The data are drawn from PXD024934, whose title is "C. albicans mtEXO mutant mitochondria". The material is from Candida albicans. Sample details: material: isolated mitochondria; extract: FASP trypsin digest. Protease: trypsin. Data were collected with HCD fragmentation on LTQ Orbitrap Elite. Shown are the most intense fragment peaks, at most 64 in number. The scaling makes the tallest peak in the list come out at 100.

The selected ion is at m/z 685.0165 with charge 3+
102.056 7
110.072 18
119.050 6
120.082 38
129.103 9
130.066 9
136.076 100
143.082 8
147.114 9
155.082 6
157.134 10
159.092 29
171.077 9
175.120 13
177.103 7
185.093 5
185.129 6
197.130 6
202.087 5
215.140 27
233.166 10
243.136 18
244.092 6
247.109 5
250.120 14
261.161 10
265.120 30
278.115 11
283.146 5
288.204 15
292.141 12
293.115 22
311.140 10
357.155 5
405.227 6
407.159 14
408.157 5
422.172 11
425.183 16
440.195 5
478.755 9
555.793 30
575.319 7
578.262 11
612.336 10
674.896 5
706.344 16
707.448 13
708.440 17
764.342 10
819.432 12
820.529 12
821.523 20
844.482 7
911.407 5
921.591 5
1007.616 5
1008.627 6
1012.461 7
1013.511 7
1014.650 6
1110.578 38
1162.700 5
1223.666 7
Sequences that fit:
1. YENYFILPGHIMSAEIR: secure
PTMs: none; Chemical formula: C95H141N23O26S; Error: +6.7 ppm; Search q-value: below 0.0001; Protein: Mitochondrial ATPase complex subunit ATP10 (CAALFM_CR08130WA, Q5A390); Measured neutral mass: 2052.028 Da; Residues whose order the peaks leave open: Y1-E2, Y4-I6, P8-G9, H10-M12, S13-E15
Interpreted peaks: 175.120 (y1 +R), 288.204 (y2 +I), 575.319 (y5 +SAE), 478.755 (y8 2+ +HIM), 1110.578 (y10 +PG), 555.793 (y10 2+), 1223.666 (y11 +L), 612.336 (y11 2+), 293.115 (b2 +YE), 407.159 (b3 +N), 265.120 (a2), 155.082 (int(PG)), 215.140 (int(EI-CO)), 233.166 (int(FI-CO)), 243.136 (int(EI)), 244.092 (int(EN)), 250.120 (int(NY-CO)), 261.161 (int(FI)), 278.115 (int(NY)), 283.146 (int(YF-CO)), 292.141 (int(PGH)), 311.140 (int(YF)), 405.227 (int(LPGH)), 425.183 (int(NYF)), 102.056 (immonium E), 110.072 (immonium H), 120.082 (immonium F), 136.076 (immonium Y)